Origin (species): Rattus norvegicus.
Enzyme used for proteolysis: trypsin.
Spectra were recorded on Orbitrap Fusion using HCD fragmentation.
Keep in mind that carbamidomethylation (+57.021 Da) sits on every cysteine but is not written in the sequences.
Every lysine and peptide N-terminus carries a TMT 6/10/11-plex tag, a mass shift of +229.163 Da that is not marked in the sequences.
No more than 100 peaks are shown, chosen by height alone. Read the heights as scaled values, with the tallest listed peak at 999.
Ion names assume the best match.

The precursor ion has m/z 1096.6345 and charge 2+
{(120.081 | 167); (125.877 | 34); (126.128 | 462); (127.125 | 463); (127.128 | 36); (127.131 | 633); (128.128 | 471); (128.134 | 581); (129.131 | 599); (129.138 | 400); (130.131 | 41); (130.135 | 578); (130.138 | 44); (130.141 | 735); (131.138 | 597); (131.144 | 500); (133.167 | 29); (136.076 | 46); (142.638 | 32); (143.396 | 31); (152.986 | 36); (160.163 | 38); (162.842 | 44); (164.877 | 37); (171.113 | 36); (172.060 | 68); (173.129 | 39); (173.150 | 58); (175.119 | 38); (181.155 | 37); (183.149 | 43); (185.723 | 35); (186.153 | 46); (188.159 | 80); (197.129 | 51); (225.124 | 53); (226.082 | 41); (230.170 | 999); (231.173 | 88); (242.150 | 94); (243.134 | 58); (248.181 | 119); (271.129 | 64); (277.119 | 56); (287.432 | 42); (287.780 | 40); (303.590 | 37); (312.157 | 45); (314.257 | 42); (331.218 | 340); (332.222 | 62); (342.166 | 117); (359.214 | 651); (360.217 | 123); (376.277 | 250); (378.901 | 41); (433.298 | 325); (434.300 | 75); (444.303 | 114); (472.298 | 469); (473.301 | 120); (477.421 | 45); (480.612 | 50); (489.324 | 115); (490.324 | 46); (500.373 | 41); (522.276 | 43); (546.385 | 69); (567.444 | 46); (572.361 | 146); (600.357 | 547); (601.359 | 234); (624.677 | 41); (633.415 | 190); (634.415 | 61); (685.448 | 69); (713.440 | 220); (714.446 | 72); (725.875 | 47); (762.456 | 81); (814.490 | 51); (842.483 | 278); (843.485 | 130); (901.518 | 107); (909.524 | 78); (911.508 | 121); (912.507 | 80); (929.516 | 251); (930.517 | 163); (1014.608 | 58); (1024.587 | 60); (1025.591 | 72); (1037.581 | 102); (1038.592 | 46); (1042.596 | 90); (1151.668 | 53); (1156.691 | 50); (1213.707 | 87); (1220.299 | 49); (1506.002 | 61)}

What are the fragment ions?
376.277 is y1; 433.298 is y2; 546.385 is y3; 633.415 is y4; 762.456 is y5; 909.524 is y6; 1037.581 is y8; 359.214 is b1; 472.298 is b2; 600.357 is b3; 713.440 is b4; 842.483 is b5; 929.516 is b6; 1042.596 is b7; 911.508 is b6-H2O; 1024.587 is b7-H2O; 331.218 is a1; 444.303 is a2; 572.361 is a3; 685.448 is a4; 814.490 is a5; 901.518 is a6; 1014.608 is a7; 171.113 is int LG; 225.124 is int LE-H2O; 242.150 is int LQ; 243.134 is int LE; 277.119 is int FE; 120.081 is immonium F; 230.170 is intact tag; 126.128 is reporter; 127.125 is reporter; 127.128 is reporter; 127.131 is reporter; 128.128 is reporter; 128.134 is reporter; 129.131 is reporter; 129.138 is reporter; 130.131 is reporter; 130.135 is reporter; 130.138 is reporter; 130.141 is reporter; 131.138 is reporter; 131.144 is reporter; 231.173 is intact tag iso1; 332.222 is a1 iso1; 360.217 is b1 iso1; 434.300 is y2 iso1; 473.301 is b2 iso1; 601.359 is b3 iso1; 634.415 is y4 iso1; 714.446 is b4 iso1; 843.485 is b5 iso1; 912.507 is b6-H2O iso1; 930.517 is b6 iso1; 1025.591 is b7-H2O iso1; 1038.592 is y8 iso1

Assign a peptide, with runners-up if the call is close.
ELQLESLLGAFESLGK 99%

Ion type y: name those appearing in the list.
y1, y2, y3, y4, y5, y6 and y8.

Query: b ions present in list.
b1, b2, b3, b4, b5, b6 and b7.